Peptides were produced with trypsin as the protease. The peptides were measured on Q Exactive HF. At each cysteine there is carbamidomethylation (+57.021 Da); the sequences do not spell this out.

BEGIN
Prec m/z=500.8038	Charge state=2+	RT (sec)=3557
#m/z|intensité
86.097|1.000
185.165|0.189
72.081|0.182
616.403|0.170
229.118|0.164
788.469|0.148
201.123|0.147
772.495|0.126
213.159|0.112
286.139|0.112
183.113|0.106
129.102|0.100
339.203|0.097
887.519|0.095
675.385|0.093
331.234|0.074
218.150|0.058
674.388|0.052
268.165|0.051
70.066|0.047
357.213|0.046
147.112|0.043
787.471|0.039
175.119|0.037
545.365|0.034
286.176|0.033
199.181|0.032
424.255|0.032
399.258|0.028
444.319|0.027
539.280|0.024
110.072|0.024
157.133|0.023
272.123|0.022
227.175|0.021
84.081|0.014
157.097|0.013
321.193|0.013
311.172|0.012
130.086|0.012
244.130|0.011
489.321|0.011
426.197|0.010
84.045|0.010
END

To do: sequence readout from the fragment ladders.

The precursor sits at m/z 500.8038 with charge 2+, so the neutral mass is 999.593 Da.

y series from the C-terminal end, starting value H2O + H+ (19.018):
y1 147.112: +128.094 = K
y2 218.150: +71.038 = A
y3 331.234: +113.084 = L/I
y4 444.319: +113.085 = L/I
y5 545.365: +101.046 = T
y6 616.403: +71.038 = A
y 772.495: +156.092 = a gap consistent with R, or G + V
y 887.519: +115.024 = D
Beyond the last y ion, up to the whole peptide (MH+): 113.08 = L/I

Beginning at a proton (1.007), read the b ions from the N-terminus:
b2 229.118: +228.111 = a gap consistent with D + L/I, or E + V, or M + P
b3 286.139: +57.021 = G

Given the precursor mass, the b ion at 286.139 and the y ion at 616.403 break bonds that are 99.07 apart: V

The peptide LDGVATILAK is the match, with a theoretical mass of 999.596 Da. The ladders do not distinguish L from I.

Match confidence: 99%
Annotated peaks:
86.097,immonium L/I
72.081,immonium V
616.403,y6
229.118,b2
201.123,a2
772.495,y8
286.139,b3
129.102,y1-H2O
887.519,y9
331.234,y3
218.150,y2
268.165,internal ATI-H2O
147.112,y1
545.365,y5
286.176,internal ATI
199.181,internal IL-CO
399.258,internal ATIL
444.319,y4
539.280,b6-H2O
272.123,internal DGV
227.175,internal IL
84.081,immonium K-NH3
157.097,internal GV
130.086,y1-NH3